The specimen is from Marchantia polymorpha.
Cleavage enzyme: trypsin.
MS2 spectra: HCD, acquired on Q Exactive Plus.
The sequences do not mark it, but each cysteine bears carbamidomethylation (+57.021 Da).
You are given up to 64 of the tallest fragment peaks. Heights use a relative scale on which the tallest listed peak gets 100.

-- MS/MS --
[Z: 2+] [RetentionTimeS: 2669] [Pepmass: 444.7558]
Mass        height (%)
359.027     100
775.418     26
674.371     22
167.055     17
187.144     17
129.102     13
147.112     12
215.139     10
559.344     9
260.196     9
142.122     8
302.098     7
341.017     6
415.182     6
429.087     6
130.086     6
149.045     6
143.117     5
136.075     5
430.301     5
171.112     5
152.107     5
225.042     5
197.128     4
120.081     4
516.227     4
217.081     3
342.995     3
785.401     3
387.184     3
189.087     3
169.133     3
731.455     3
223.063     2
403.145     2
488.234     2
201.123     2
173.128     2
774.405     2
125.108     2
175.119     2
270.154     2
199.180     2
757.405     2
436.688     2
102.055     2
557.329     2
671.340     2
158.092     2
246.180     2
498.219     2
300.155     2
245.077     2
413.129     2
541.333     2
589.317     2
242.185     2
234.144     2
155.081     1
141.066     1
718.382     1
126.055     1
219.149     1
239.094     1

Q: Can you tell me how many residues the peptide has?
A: It contains 8 residues.

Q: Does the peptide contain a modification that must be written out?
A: Modifications to report: none.

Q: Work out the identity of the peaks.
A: 147.112 y1 +K, 260.196 y2 +I, 430.301 y4 +GL, 559.344 y5 +E, 674.371 y6 +D, 775.418 y7 +T, 215.139 b2 +LT, 516.227 b5 +DEG, 129.102 y1-H2O, 130.086 y1-NH3, 242.185 y2-H2O, 541.333 y5-H2O, 757.405 y7-H2O, 197.128 b2-H2O, 498.219 b5-H2O, 187.144 a2, 488.234 a5, 300.155 internal EGL, 302.098 internal DEG, 403.145 internal TDEG, 415.182 internal DEGL, 102.055 immonium E

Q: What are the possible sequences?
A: LTDEGLIK 0.99